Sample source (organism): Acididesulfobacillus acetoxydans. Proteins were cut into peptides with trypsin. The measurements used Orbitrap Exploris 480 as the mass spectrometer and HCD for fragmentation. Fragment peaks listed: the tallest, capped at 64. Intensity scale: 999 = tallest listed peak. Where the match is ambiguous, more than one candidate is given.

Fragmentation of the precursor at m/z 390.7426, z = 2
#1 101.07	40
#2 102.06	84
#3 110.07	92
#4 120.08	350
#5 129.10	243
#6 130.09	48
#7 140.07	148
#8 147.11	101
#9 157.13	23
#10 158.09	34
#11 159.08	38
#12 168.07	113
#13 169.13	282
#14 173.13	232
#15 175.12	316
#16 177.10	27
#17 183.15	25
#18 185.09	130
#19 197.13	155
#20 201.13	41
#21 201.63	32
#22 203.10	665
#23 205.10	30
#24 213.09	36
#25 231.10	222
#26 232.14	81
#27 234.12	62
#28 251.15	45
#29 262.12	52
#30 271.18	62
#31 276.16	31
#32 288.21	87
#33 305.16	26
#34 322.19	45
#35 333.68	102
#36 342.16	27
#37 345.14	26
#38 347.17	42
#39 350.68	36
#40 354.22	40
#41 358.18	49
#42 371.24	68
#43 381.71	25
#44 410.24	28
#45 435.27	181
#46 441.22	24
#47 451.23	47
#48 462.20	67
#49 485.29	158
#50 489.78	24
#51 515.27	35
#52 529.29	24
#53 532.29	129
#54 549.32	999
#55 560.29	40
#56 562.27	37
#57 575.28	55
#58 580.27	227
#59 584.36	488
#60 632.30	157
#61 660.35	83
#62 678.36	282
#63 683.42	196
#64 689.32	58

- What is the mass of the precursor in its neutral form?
  The calculation (m/z − 1.00728) × 2 returns 779.471 Da.

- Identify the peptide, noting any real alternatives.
  PVVNPVR
Reliability: 0.98

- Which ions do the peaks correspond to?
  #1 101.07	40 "?"
#2 102.06	84 "?"
#3 110.07	92 "?"
#4 120.08	350 "?"
#5 129.10	243 "?"
#6 130.09	48 "?"
#7 140.07	148 "?"
#8 147.11	101 "?"
#9 157.13	23 "?"
#10 158.09	34 "y1-NH3"
#11 159.08	38 "?"
#12 168.07	113 "?"
#13 169.13	282 "a2"
#14 173.13	232 "?"
#15 175.12	316 "y1"
#16 177.10	27 "?"
#17 183.15	25 "?"
#18 185.09	130 "?"
#19 197.13	155 "b2"
#20 201.13	41 "?"
#21 201.63	32 "?"
#22 203.10	665 "?"
#23 205.10	30 "?"
#24 213.09	36 "?"
#25 231.10	222 "?"
#26 232.14	81 "?"
#27 234.12	62 "?"
#28 251.15	45 "?"
#29 262.12	52 "?"
#30 271.18	62 "?"
#31 276.16	31 "?"
#32 288.21	87 "?"
#33 305.16	26 "?"
#34 322.19	45 "?"
#35 333.68	102 "?"
#36 342.16	27 "?"
#37 345.14	26 "?"
#38 347.17	42 "?"
#39 350.68	36 "?"
#40 354.22	40 "y3-NH3"
#41 358.18	49 "?"
#42 371.24	68 "y3"
#43 381.71	25 "?"
#44 410.24	28 "b4"
#45 435.27	181 "?"
#46 441.22	24 "?"
#47 451.23	47 "?"
#48 462.20	67 "?"
#49 485.29	158 "y4"
#50 489.78	24 "?"
#51 515.27	35 "?"
#52 529.29	24 "?"
#53 532.29	129 "?"
#54 549.32	999 "?"
#55 560.29	40 "?"
#56 562.27	37 "?"
#57 575.28	55 "?"
#58 580.27	227 "?"
#59 584.36	488 "y5"
#60 632.30	157 "?"
#61 660.35	83 "?"
#62 678.36	282 "?"
#63 683.42	196 "y6"
#64 689.32	58 "?"